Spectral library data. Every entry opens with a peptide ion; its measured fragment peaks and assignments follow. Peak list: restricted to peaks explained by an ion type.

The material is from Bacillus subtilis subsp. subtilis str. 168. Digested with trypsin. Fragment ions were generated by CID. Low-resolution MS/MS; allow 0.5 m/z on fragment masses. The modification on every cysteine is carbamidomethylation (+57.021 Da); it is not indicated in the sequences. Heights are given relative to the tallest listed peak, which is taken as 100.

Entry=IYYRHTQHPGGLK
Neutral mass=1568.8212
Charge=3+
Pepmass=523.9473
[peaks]
249.14 ... 11 <a2>
471.34 ... 100 <y5>
472.48 ... 15 <y5 isotope>
550.48 ... 15 <b8++>
599.16 ... 22 <b9++>
608.38 ... 11 <y6>
647.51 ... 87 <y11++>
656.07 ... 18 <b11++>
712.59 ... 48 <b12++>
729.03 ... 40 <y12++>
733.36 ... 8 <b5>
P(correct): 99%